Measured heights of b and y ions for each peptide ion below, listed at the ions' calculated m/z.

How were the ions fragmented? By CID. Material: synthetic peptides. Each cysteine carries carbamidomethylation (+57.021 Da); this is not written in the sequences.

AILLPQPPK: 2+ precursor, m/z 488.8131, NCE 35
147.113  815 y1
185.128  3477 b2
235.142  111 y4^2+
244.166  649 y2
283.668  925 y5^2+
298.213  3865 b3
340.211  356 y6^2+
341.218  2427 y3
396.753  2585 y7^2+
411.297  6919 b4
453.295  1311 y8^2+
469.277  1298 y4
508.349  345 b5
566.330  10000 y5
636.408  2268 b6
679.414  3232 y6
733.461  438 b7
792.498  6255 y7
830.513  528 b8

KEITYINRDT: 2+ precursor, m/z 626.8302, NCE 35
235.092  199 y2
258.145  1177 b2
318.174  144 b5^2+
371.229  1774 b3
391.194  765 y3
391.196  765 y6^2+
441.719  327 y7^2+
472.277  1263 b4
498.261  397 y8^2+
505.237  3665 y4
509.788  1091 b8^2+
562.783  743 y9^2+
567.301  6099 b9^2+
618.321  10000 y5
635.340  1066 b5
748.424  1604 b6
781.384  6636 y6
862.467  551 b7
882.432  9531 y7
995.516  8472 y8
1018.568  165 b8
1124.558  7383 y9
1133.595  143 b9

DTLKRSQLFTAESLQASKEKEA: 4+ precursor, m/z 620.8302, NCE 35
202.115  182 y5^3+
205.459  35 b5^3+
217.082  434 b2
219.098  311 y2
231.126  158 y6^3+
254.805  218 y7^3+
277.156  126 b7^3+
297.491  91 y8^3+
314.850  166 b8^3+
330.166  238 b3
335.185  109 y9^3+
346.185  314 y6^2+
347.193  752 y3
351.201  225 b6^2+
363.873  84 b9^3+
364.196  84 y10^3+
381.703  1021 y7^2+
397.556  401 b10^3+
407.210  148 y11^3+
415.230  768 b7^2+
421.235  245 b11^3+
445.733  926 y8^2+
464.249  326 b12^3+
471.772  384 b8^2+
476.235  917 y4
493.260  1011 b13^3+
502.275  1109 y9^2+
513.595  404 y14^3+
545.306  2477 b9^2+
545.791  2477 y10^2+
551.289  417 y15^3+
595.830  2040 b10^2+
597.320  2186 b16^3+
604.330  2683 y5
610.312  1561 y11^2+
614.362  318 b5
626.330  180 b17^3+
631.349  2632 b11^2+
645.830  930 y12^2+
691.362  3899 y6
695.870  6499 b12^2+
696.354  6499 y13^2+
701.394  580 b6
712.043  1896 b19^3+
717.718  3311 y19^3+
739.386  10000 b13^2+
754.741  5972 b20^3+
762.399  5645 y7
769.888  1322 y14^2+
795.928  3923 b14^2+
797.755  1057 b21^3+
826.430  808 y15^2+
829.453  987 b7
859.957  2212 b15^2+
890.458  1643 y8
890.460  1643 y16^2+
895.476  822 b16^2+
938.992  353 b17^2+
942.537  527 b8
1003.039  364 b18^2+
1003.542  665 y9
1067.561  996 b19^2+
1089.605  248 b9
1090.574  286 y10
1131.608  107 b20^2+
1132.616  40 y20^2+
1183.140  14 y21^2+
1190.653  65 b10
1219.616  69 y11
1261.690  136 b11
1290.654  33 y12
1390.733  52 b12
1391.701  29 y13
1477.765  5 b13
1538.770  10 y14
1590.849  8 b14

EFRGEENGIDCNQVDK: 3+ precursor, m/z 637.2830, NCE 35
217.113  8 b3^2+
245.137  125 y4^2+
262.140  1135 y2
277.118  86 b2
310.145  43 b5^2+
361.208  883 y3
382.174  459 y6^2+
431.688  269 b7^2+
433.219  147 b3
439.687  1772 y7^2+
460.199  718 b8^2+
489.267  433 y4
490.241  477 b4
496.229  1401 y8^2+
516.741  3552 b9^2+
524.740  848 y9^2+
574.254  1687 b10^2+
581.761  361 y10^2+
603.310  1260 y5
619.283  3601 b5
646.283  257 y11^2+
654.270  197 b11^2+
710.804  54 y12^2+
711.291  327 b12^2+
739.315  324 y13^2+
748.326  486 b6
763.340  1709 y6
775.320  1067 b13^2+
824.855  2124 b14^2+
862.369  638 b7
878.367  10000 y7
882.368  1960 b15^2+
919.390  1660 b8
991.451  332 y8
1032.474  803 b9
1048.473  355 y9
1147.501  179 b10
1162.516  8 y10

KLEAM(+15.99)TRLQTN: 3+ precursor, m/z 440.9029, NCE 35
133.061  698 y1
186.118  875 b3^2+
234.108  1118 y2
242.186  177 b2
295.154  296 b5^2+
316.180  70 y5^2+
345.678  1354 b6^2+
362.167  249 y3
366.704  126 y6^2+
371.229  169 b3
423.729  6460 b7^2+
440.221  39 y7^2+
442.266  72 b4
475.251  263 y4
480.271  1012 b8^2+
540.261  943 y9^2+
544.300  7207 b9^2+
589.301  512 b5
594.824  10000 b10^2+
596.803  1177 y10^2+
631.352  49 y5
690.349  26 b6
732.400  76 y6
846.450  5 b7
879.435  37 y7

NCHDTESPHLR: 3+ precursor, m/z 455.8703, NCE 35
175.119  306 y1
206.574  23 b3^2+
213.135  2094 y3^2+
261.661  2607 y4^2+
264.087  57 b4^2+
275.081  1606 b2
288.203  763 y2
305.177  3599 y5^2+
369.698  257 y6^2+
379.132  492 b6^2+
412.140  1740 b3
420.222  4470 y7^2+
422.648  854 b7^2+
425.262  1471 y3
471.175  558 b8^2+
477.736  1276 y8^2+
522.315  3401 y4
527.167  1360 b4
539.704  493 b9^2+
546.265  10000 y9^2+
596.246  291 b10^2+
609.347  1522 y5
626.280  701 y10^2+
628.214  279 b5
738.389  282 y6
757.257  1256 b6
839.437  342 y7
844.289  554 b7
941.342  18 b8
954.464  111 y8
1078.401  19 b9
1091.523  40 y9

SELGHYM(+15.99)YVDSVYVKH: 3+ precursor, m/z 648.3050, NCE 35
217.082  1081 b2
273.655  398 y4^2+
284.172  1160 y2
323.190  354 y5^2+
330.166  303 b3
344.158  67 b6^2+
366.706  1497 y6^2+
383.240  863 y3
387.187  153 b4
417.676  533 b7^2+
424.219  1794 y7^2+
473.753  661 y8^2+
499.208  2496 b8^2+
524.246  646 b5
546.303  7227 y4
548.742  1570 b9^2+
555.285  1761 y9^2+
606.255  1812 b10^2+
628.803  865 y10^2+
687.310  470 b6
699.306  1048 b12^2+
710.334  1661 y11^2+
732.404  2998 y6
778.864  2261 y12^2+
780.837  2024 b13^2+
807.375  7222 y13^2+
830.372  1421 b14^2+
834.345  1964 b7
847.431  8521 y7
863.917  10000 y14^2+
894.419  1143 b15^2+
928.438  360 y15^2+
946.499  836 y8
997.408  3635 b8
1096.477  1365 b9
1109.563  291 y9
1211.504  1082 b10
1256.598  69 y10
1298.536  401 b11
1397.604  379 b12
1419.661  104 y11
1560.667  265 b13
1659.736  334 b14

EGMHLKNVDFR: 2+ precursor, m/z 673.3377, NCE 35
318.112  34 b3
322.187  10000 y2
437.214  817 y3
446.256  63 y7^2+
455.171  341 b4
455.234  341 b8^2+
512.748  38 b9^2+
514.785  681 y8^2+
536.283  305 y4
568.255  1058 b5
580.306  220 y9^2+
608.816  1846 y10^2+
650.326  1597 y5
696.350  308 b6
778.421  1490 y6
810.393  113 b7
891.505  1176 y7
909.461  195 b8
1024.488  7280 b9
1028.564  48 y8
1159.604  9 y9
1171.556  152 b10
1216.625  5 y10